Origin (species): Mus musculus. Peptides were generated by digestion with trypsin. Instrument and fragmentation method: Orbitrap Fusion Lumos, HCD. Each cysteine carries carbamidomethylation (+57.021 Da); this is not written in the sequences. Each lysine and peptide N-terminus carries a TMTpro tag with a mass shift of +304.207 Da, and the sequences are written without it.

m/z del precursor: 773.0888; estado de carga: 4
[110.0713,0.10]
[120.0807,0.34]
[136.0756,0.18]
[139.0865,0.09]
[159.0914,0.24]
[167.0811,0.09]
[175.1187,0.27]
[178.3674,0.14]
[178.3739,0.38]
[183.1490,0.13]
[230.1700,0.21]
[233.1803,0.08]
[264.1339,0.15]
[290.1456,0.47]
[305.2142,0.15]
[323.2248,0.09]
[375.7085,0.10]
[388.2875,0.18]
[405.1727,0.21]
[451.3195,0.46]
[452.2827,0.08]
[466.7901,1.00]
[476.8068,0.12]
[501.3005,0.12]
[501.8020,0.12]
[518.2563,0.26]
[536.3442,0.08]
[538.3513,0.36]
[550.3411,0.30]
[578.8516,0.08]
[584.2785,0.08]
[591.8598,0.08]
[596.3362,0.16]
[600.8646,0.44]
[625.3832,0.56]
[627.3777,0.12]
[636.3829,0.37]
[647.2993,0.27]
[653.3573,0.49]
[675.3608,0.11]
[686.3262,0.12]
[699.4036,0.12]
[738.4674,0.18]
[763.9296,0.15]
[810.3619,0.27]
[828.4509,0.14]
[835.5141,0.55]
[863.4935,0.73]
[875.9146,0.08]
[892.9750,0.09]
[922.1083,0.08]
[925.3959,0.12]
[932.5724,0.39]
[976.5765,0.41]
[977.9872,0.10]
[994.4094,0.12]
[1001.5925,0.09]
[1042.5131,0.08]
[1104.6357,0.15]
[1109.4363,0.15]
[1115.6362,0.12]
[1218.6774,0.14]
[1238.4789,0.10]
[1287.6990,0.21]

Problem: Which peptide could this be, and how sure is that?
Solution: KNTFTAWS(+79.97)EEDS(+79.97)DYEIDDR
Est. probability: 90%
Not ruled out: KNTFT(+79.97)AWSEEDS(+79.97)DYEIDDR (5%)
The fragments leave the site open.

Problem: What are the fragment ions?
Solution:
y1: 175.1187
y2: 290.1456
y3: 405.1727
y4: 518.2563
y5: 647.2993
y6: 810.3619
y7: 925.3959
b3++: 476.8068
b4++: 550.3411
b5++: 600.8646
b6++: 636.3829
y8-H3PO4: 994.4094
y9-H3PO4: 1109.4363
y10-H3PO4: 1238.4789
b5-H2O++: 591.8598
b6-H2O++: 627.3777
b8-H3PO4++: 763.9296
b9-H3PO4++: 828.4509
b10-H3PO4++: 892.9750
F immonium: 120.0807
Y immonium: 136.0756
W immonium: 159.0914
tag ion: 305.2142

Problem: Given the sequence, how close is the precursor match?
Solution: Theory gives m/z 773.0882; the error is then +0.8 ppm.

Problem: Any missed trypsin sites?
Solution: 1 (after K1).